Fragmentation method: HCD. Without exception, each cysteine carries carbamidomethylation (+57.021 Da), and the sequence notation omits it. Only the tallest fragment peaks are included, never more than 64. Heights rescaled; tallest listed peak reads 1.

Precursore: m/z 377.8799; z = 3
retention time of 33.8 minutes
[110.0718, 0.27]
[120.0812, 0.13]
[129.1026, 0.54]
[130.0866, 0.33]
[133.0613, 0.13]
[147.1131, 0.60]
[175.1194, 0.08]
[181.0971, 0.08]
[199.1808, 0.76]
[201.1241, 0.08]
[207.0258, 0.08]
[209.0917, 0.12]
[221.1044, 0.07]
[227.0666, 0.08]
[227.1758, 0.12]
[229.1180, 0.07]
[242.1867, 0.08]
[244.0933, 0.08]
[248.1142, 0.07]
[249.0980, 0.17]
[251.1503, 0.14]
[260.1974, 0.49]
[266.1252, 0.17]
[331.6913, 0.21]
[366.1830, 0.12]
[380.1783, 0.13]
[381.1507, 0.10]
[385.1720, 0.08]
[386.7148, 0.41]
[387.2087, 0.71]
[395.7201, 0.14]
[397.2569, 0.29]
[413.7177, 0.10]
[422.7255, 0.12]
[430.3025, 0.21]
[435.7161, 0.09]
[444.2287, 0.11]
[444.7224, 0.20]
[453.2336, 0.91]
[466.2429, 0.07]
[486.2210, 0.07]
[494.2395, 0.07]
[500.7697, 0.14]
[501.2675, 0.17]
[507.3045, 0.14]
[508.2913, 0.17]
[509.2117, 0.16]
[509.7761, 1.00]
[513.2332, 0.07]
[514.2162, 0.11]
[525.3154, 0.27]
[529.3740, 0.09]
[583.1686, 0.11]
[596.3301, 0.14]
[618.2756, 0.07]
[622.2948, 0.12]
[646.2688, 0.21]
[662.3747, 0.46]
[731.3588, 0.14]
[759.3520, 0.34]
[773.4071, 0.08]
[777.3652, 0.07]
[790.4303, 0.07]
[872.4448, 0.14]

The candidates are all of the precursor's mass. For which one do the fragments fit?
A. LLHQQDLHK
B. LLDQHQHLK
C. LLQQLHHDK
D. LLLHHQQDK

It's B: LLDQHQHLK. Matched b and y ions: 5 for A, 12 for B, 4 for C and 4 for D.

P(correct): 0.99
Matched peaks: 509.7761 = y8^2, 453.2336 = y7^2, 199.1808 = a2, 387.2087 = y6-NH3^2, 147.1131 = y1, 129.1026 = y1-H2O, 260.1974 = y2, 662.3747 = y5, 130.0866 = y1-NH3, 397.2569 = y3, 110.0718 = H immonium, 525.3154 = y4, 331.6913 = y5^2, 444.7224 = y7-NH3^2, 501.2675 = y8-NH3^2, 508.2913 = y4-NH3, 266.1252 = int(QH), 509.2117 = int(DQHQ), 507.3045 = y4-H2O, 251.1503 = int(HL), 395.7201 = y6^2, 872.4448 = b7, 500.7697 = y8-H2O^2, 227.1758 = b2, 444.2287 = y7-H2O^2, 381.1507 = int(DQH), 244.0933 = int(DQ), 201.1241 = int(LD-CO), 242.1867 = y2-H2O, 773.4071 = y6-NH3, 229.1180 = int(LD), 790.4303 = y6, 494.2395 = int(LDQH)